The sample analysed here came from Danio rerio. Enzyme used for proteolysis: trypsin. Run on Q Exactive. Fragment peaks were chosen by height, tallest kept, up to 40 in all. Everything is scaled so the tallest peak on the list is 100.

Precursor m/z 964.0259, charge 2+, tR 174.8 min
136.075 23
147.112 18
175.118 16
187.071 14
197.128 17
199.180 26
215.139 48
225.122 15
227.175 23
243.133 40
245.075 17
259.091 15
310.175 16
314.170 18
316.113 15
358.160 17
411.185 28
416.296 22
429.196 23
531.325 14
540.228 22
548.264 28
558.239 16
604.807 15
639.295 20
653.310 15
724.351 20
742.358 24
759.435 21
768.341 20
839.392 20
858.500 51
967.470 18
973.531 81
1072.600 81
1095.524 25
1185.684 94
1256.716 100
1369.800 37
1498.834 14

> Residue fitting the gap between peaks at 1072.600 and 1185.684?
The spacing of 113.084 matches leucine or isoleucine (L/I), whose residue mass is 113.084.

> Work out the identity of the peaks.
- y1 +K, 147.11
- y3 +RL, 416.30
- y4 +D, 531.33
- y6 +VE, 759.44
- y7 +V, 858.50
- y8 +D, 973.53
- y9 +V, 1072.60
- y10 +L, 1185.68
- y11 +A, 1256.72
- y12 +L, 1369.80
- y13 +E, 1498.83
- b2 +EL, 243.13
- b3 +A, 314.17
- b4 +D, 429.20
- b5 +E, 558.24
- b7 +LA, 742.36
- b2-18, 225.12
- b4-18, 411.19
- b5-18, 540.23
- b6-18, 653.31
- b7-18, 724.35
- a2, 215.14
- int AD, 187.07
- int DE, 245.08
- int ADE, 316.11
- int DEL, 358.16

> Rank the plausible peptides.
#1 ELADELALVDVVEDRLK [0.99]

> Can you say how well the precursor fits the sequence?
+3.3 ppm, based on a calculated m/z of 964.0228.

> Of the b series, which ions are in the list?
b2, b3, b4, b5 and b7.